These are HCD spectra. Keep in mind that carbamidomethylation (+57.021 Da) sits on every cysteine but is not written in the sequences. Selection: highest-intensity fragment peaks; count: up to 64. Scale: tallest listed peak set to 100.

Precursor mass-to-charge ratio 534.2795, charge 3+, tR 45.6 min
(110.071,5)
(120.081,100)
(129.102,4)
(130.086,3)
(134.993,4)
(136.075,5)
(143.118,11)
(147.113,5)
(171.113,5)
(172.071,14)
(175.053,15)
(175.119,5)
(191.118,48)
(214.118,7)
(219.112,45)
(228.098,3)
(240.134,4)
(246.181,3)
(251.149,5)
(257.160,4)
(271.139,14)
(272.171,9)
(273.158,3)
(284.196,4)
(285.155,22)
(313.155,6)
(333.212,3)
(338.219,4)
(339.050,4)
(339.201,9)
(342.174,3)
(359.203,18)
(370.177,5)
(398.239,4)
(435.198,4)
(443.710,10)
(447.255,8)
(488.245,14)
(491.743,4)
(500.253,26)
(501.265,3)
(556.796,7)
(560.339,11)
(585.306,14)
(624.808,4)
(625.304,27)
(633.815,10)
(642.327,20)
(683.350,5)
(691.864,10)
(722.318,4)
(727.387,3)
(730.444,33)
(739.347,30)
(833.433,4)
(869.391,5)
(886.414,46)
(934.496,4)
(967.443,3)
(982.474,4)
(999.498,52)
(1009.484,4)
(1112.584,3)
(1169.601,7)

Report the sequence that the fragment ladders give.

Precursor record: m/z 534.2795 | charge 3+ | neutral mass 1599.817 Da.

y fragments, read from the C-terminus, starting with one water and one proton (19.018):
y1 175.119: +156.101 = R
y2 272.171: +97.052 = P
y3 359.203: +87.032 = S
y4 488.245: +129.042 = E
y5 625.304: +137.059 = H
y6 739.347: +114.043 = N
y7 886.414: +147.067 = F
y8 999.498: +113.084 = L/I
y9 1112.584: +113.086 = L/I
y10 1169.601: +57.017 = G
From the last y ion up to MH+: 431.22 = a gap, left open

Partial sequence: [431.22 Da]GLLFNHESPR. Mass does not tell L from I, so L stands for either.

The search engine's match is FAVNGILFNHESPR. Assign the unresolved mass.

431.22 Da is FAVN, whose residues add up to 431.217.
Whole peptide: calculated 1599.816 Da, measured 1599.817.

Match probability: 99%
Fragment ions:
175.119,y1 +R
272.171,y2 +P
359.203,y3 +S
488.245,y4 +E
625.304,y5 +H
313.155,y5^2
739.347,y6 +N
370.177,y6^2
886.414,y7 +F
443.710,y7^2
999.498,y8 +L
500.253,y8^2
1112.584,y9 +I
556.796,y9^2
1169.601,y10 +G
585.306,y10^2
642.327,y11^2 +N
691.864,y12^2 +V
219.112,b2 +FA
342.174,y3-17
722.318,y6-17
869.391,y7-17
435.198,y7-17^2
982.474,y8-17
491.743,y8-17^2
633.815,y11-17^2
683.350,y12-17^2
191.118,a2
143.118,int. AV-28
171.113,int. AV
172.071,int. NG
214.118,int. VN
271.139,int. VNG
284.196,int. GIL
285.155,int. AVN
398.239,int. NGIL
110.071,immonium H
120.081,immonium F